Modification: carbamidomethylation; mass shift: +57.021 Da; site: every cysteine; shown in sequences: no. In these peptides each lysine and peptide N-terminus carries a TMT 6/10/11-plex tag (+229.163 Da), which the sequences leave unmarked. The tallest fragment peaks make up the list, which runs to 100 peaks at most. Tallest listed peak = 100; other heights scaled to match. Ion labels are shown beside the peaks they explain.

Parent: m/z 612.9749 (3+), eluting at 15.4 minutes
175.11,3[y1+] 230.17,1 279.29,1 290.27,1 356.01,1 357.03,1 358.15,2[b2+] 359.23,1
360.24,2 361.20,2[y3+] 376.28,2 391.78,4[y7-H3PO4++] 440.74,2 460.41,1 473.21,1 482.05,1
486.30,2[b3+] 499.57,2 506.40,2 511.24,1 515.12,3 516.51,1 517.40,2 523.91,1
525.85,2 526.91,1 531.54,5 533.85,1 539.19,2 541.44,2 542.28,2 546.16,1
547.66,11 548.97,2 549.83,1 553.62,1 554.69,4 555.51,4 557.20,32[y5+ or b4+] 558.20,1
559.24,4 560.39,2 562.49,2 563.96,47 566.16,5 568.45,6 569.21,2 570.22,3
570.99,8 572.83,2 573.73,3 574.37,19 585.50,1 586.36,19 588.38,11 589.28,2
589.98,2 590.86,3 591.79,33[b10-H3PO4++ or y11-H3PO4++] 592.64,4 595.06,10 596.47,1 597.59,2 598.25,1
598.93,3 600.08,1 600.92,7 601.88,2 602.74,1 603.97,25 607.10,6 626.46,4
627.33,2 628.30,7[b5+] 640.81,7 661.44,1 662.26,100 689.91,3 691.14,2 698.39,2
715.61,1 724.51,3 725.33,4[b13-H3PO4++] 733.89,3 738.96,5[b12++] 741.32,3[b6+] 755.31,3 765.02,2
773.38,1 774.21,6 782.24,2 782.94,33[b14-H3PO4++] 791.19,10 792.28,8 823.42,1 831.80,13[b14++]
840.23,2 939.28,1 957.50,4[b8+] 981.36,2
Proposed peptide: AGQAALSERS(ph)PVADR
Reliability: very strong, 99%
Also possible: none found
PTMs: phosphorylation on S10; Calculated mass: 1835.9094 Da; Precursor mass error: -3.5 ppm; Explained intensity: 25%; Organism: Homo sapiens; Measured neutral mass: 1835.903 Da

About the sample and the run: Taxonomy: Homo sapiens. Experimental condition: strain: HEK293T; material: cells; extract: phosphopeptide enrichment (Fe-NTA); fraction: 3. The proteins had been digested by trypsin. Data were collected with CID fragmentation on Orbitrap Fusion Lumos. Fragment masses are of low resolution, good to about 0.5 m/z.